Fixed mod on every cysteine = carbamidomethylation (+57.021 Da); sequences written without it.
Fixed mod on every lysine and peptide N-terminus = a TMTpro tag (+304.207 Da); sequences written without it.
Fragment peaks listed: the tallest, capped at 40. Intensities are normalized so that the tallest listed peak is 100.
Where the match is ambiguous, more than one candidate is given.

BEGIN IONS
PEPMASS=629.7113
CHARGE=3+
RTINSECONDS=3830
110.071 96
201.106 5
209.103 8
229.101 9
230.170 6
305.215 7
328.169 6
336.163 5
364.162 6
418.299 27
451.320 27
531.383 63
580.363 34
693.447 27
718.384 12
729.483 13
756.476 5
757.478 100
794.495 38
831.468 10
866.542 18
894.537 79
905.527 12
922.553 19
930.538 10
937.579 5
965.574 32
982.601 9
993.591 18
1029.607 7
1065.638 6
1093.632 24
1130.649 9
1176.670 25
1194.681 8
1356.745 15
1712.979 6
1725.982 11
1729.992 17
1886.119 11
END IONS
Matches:
1. LLPEHAQTLEK (confidence 0.99)
Mods: only the fixed ones; Formula: C73[13C]14H145N17[15N]4O24; Backbone bonds with an ion: 9 of 10; Protein match: 40-kDa huntingtin-associated protein (F8a1, M0RDU0); Position in protein: 297-307; Measured neutral mass: 1886.112 Da; Order taken from the database: P3-E4
Marked peaks: [(110.071, "immonium H"), (209.103, "internal-HA"), (305.215, "tag ion"), (364.162, "internal-PEH"), (418.299, "b1+"), (451.320, "y1+"), (531.383, "b2+"), (580.363, "y2+"), (693.447, "y3+"), (729.483, "a4+"), (757.478, "b4+"), (794.495, "y4+"), (866.542, "a5+"), (894.537, "b5+"), (905.527, "y5-NH3+"), (922.553, "y5+"), (937.579, "a6+"), (965.574, "b6+"), (993.591, "y6+"), (1065.638, "a7+"), (1093.632, "b7+"), (1130.649, "y7+"), (1176.670, "b8-H2O+"), (1194.681, "b8+"), (1356.745, "y9+")]

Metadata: organism=Rattus norvegicus. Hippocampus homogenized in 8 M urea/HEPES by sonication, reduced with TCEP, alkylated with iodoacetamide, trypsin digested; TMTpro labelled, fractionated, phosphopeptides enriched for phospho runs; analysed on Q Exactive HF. The proteins had been digested by trypsin. Note that the instrument was Q Exactive HF.